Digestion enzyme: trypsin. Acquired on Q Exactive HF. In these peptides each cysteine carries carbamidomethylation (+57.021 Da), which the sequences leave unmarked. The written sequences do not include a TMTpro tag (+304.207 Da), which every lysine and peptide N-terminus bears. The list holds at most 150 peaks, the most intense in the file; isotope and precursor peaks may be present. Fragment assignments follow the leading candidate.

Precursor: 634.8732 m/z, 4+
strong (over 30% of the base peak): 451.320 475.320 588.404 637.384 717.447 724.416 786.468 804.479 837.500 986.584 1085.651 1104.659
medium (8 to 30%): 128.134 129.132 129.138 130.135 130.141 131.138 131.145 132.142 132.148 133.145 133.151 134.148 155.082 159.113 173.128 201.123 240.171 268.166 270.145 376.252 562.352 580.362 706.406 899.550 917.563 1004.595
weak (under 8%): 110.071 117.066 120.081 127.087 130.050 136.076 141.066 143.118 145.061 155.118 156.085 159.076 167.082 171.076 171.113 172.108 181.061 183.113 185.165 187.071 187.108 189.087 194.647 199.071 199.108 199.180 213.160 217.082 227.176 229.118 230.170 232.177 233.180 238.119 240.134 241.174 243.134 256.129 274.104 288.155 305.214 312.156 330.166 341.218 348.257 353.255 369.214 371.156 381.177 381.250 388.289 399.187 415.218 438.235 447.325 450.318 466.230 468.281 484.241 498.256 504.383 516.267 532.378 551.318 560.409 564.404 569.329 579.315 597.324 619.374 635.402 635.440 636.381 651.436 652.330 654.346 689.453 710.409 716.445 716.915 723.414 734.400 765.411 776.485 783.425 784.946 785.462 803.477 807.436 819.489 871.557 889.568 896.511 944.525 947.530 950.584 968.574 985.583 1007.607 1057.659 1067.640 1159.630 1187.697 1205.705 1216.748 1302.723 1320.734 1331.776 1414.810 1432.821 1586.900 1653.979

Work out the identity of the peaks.
y1 +K 451.32
y2 +E 580.36
y3 +G 637.38
y4 +S 724.42
y5 +L 837.50
y6 +I 950.58
y7 +G 1007.61
y8 +P 1104.66
y9 +T 1205.71
y10 +D 1320.73
b1 +A 376.25
b2 +V 475.32
b3 +L 588.40
b4 +E 717.45
b5 +S 804.48
b6 +I 917.56
b7 +S 1004.60
b9 +VI 1216.75
b10 +D 1331.78
b11 +T 1432.82
b13 +PG 1586.90
y2-H2O 562.35
y3-H2O 619.37
y4-H2O 706.41
y5-H2O 819.49
y9-H2O 1187.70
y10-H2O 1302.72
b5-H2O 786.47
b6-H2O 899.55
b7-H2O 986.58
b8-H2O 1085.65
b11-H2O 1414.81
a1 348.26
a2 447.33
a3 560.41
a4 689.45
a5 776.49
a6 889.57
internal SG-CO 117.07
internal PG-CO 127.09
internal GI-CO 143.12
internal SG 145.06
internal PG 155.08
internal GE-CO 159.08
internal SV-CO 159.11
internal GI 171.11
internal SI-CO 173.13
internal SI-H2O 183.11
internal VL-CO 185.17
internal GE 187.07
internal SV 187.11
internal ES-CO 189.09
internal ES-H2O 199.07
internal TP 199.11
internal IL-CO 199.18
internal SI 201.12
internal VL 213.16
internal ES 217.08
internal IL 227.18
internal ID 229.12
internal TPG-H2O 238.12
internal LE 243.13
internal TPG 256.13
internal PGI 268.17
internal SIS-H2O 270.15
internal SGE 274.10
internal SIS 288.16
internal LES-H2O 312.16
internal LES 330.17
internal TPGI 369.21
internal DTPG 371.16
internal PGIL 381.25
internal SVID 415.22
internal PGILS 468.28
whole tag 305.21
tag reporter 128.13
tag reporter 129.13
tag reporter 129.14
tag reporter 130.14
tag reporter 130.14
tag reporter 131.14
tag reporter 131.15
tag reporter 132.14
tag reporter 132.15
tag reporter 133.15
tag reporter 133.15
tag reporter 134.15
internal PG isotope 156.09

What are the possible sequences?
AVLESISVIDTPGILSGEK (near certain)

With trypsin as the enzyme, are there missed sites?
None were missed.

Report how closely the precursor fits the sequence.
Calculation gives m/z 634.8737, hence an error of -0.8 ppm.

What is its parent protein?
EH domain-containing protein 3 (Ehd3, Q8R491), residues 144 to 162.